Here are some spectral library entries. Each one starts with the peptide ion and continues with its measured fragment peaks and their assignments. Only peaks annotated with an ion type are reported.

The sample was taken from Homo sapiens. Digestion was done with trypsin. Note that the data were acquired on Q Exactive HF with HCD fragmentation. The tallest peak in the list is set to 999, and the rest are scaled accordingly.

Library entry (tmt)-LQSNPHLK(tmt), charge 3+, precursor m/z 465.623
[110.07, 577] "imm H", [184.07, 33] "internal-SN-H2O", [202.08, 32] "internal-SN"
[207.12, 178] "internal-PH-CO", [223.16, 72] "internal-HL-CO", [230.17, 840] "tag ion"
[235.12, 252] "internal-PH", [251.15, 61] "internal-HL", [313.71, 218] "y3(2+)"
[315.26, 197] "a1", [343.25, 389] "b1", [359.25, 28] "y1-NH3"
[362.24, 52] "y4(2+)", [376.28, 742] "y1", [443.32, 46] "a2"
[445.24, 107] "b6-NH3(2+)", [471.31, 442] "b2", [489.36, 999] "y2"
[530.35, 125] "a3", [540.33, 138] "b3-H2O", [558.35, 294] "b3"
[626.42, 202] "y3", [644.39, 230] "a4", [654.38, 69] "b4-H2O"
[655.36, 41] "b4-NH3", [672.39, 759] "b4", [723.47, 105] "y4"
Confidence: confident

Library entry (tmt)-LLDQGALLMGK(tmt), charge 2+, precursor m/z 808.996
[230.17, 999] "tag ion", [315.26, 160] "a1", [343.25, 272] "b1"
[376.28, 226] "y1", [428.34, 33] "a2", [433.30, 124] "y2"
[456.34, 61] "b2", [564.34, 117] "y3", [571.37, 271] "b3"
[677.42, 77] "y4", [699.42, 46] "b4", [756.45, 97] "b5"
[790.51, 45] "y5", [799.49, 56] "a6", [827.48, 130] "b6"
[940.57, 84] "b7", [1046.63, 31] "y8", [1053.65, 39] "b8"
Confidence: confident

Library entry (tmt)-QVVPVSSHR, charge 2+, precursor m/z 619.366
[110.07, 792] "imm H", [112.09, 86] "imm R-NH3", [158.09, 208] "y1-NH3"
[169.13, 90] "internal-VP-CO", [175.12, 933] "y1", [197.10, 64] "internal-SH-CO"
[197.13, 85] "internal-VP", [225.10, 176] "internal-SH", [230.17, 928] "tag ion"
[295.15, 176] "y2-NH3", [312.13, 79] "internal-SSH", [312.18, 145] "y2"
[330.23, 373] "a1", [358.23, 999] "b1", [382.18, 146] "y3-NH3"
[429.30, 203] "a2", [457.30, 999] "b2", [469.22, 151] "y4-NH3"
[486.24, 78] "y4", [508.25, 157] "internal-PVSSH", [528.37, 125] "a3"
[556.37, 987] "b3", [653.42, 63] "b4", [664.35, 62] "y6-H2O"
[665.34, 363] "y6-NH3", [682.36, 597] "y6", [752.49, 196] "b5"
[781.43, 283] "y7", [839.52, 139] "b6", [863.47, 56] "y8-NH3"
[880.50, 345] "y8", [908.54, 88] "b7-H2O"
Confidence: confident

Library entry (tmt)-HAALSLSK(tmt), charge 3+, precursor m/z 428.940
[110.07, 324] "imm H", [173.13, 209] "internal-LS-CO", [183.11, 42] "internal-LS-H2O"
[184.12, 99] "b1(2+)", [185.13, 35] "internal-AL", [201.12, 58] "internal-LS"
[219.64, 227] "b2(2+)", [230.17, 843] "tag ion", [255.16, 169] "b3(2+)"
[339.23, 110] "a1", [346.21, 67] "b5-H2O(2+)", [355.21, 42] "b5(2+)"
[367.23, 718] "b1", [376.28, 391] "y1", [410.27, 72] "a2"
[438.27, 662] "b2", [445.30, 44] "y2-H2O", [463.31, 999] "y2"
[481.31, 77] "a3", [509.30, 690] "b3", [576.39, 139] "y3"
[594.39, 32] "a4", [622.39, 135] "b4", [663.42, 184] "y4"
[691.41, 128] "b5-H2O", [709.42, 40] "b5"
Confidence: confident

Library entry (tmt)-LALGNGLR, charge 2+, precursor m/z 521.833
[112.09, 99] "imm R-NH3", [143.12, 79] "internal-LG-CO", [157.13, 46] "internal-AL-CO"
[158.09, 229] "y1-NH3", [171.11, 48] "internal-LG", [172.07, 68] "internal-GN"
[175.12, 587] "y1", [185.13, 61] "internal-AL", [229.09, 51] "internal-GNG"
[230.17, 999] "tag ion", [271.18, 55] "y2-NH3", [315.26, 190] "a1"
[328.20, 55] "y3-NH3", [343.25, 224] "b1", [345.22, 47] "y3"
[386.30, 49] "a2", [414.29, 359] "b2", [442.24, 66] "y4-NH3"
[499.26, 41] "y5-NH3", [499.38, 47] "a3", [516.29, 81] "y5"
[527.38, 212] "b3", [584.40, 214] "b4", [629.37, 89] "y6"
[670.44, 39] "a5", [698.44, 189] "b5", [700.41, 193] "y7"
[727.47, 44] "a6", [755.46, 286] "b6"
Confidence: probable